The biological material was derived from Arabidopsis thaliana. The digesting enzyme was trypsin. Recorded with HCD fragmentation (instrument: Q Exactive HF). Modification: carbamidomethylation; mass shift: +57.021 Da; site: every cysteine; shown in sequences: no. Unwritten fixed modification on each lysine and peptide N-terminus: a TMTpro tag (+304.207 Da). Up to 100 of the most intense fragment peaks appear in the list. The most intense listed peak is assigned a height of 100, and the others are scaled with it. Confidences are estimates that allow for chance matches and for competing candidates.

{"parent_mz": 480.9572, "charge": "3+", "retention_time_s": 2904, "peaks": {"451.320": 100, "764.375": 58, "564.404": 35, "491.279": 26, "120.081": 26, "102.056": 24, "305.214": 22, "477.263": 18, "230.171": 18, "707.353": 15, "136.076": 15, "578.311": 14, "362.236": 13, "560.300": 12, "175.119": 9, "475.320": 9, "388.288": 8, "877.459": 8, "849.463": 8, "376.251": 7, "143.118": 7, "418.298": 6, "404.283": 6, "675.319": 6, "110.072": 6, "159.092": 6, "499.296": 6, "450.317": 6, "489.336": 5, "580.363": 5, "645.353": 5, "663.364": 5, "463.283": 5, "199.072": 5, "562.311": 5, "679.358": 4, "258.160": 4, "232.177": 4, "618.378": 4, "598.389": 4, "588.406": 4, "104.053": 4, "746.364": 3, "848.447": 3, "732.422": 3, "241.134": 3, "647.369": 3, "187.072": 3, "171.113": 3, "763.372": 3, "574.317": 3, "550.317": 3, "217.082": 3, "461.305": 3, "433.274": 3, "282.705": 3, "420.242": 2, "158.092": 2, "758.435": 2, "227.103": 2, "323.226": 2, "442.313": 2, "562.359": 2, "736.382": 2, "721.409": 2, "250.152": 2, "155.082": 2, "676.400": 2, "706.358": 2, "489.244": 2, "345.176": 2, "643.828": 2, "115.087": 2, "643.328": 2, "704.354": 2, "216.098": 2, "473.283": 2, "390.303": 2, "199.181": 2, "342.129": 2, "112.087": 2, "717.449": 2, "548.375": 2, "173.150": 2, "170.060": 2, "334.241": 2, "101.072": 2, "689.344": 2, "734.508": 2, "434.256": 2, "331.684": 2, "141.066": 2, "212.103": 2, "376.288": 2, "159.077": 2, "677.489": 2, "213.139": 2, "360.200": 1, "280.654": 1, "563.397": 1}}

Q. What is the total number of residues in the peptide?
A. 8 residues in total.

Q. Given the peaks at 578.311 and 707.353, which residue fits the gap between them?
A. The two peaks differ by 129.042; this matches glutamate (E), residue mass 129.043.

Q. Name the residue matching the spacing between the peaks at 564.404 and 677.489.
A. The gap is 113.085, which matches leucine or isoleucine (L/I), residue mass 113.084.

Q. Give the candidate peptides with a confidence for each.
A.
1. GESEGLLK 99%

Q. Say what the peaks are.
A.
y(1)	451.32
y(2)	564.40
y(2)^2	282.71
y(3)	677.49
y(4)	734.51
b(1)	362.24
b(2)	491.28
b(3)	578.31
b(4)	707.35
b(5)	764.38
b(6)	877.46
b(3)-H2O	560.30
b(4)-H2O	689.34
b(5)-H2O	746.36
a(1)	334.24
a(2)	463.28
a(3)	550.32
a(4)	679.36
a(5)	736.38
a(6)	849.46
internal GL-CO	143.12
internal EG-CO	159.08
internal GL	171.11
internal EG	187.07
internal ES-H2O	199.07
internal ES	217.08
imm(E)	102.06
cleaved tag	305.21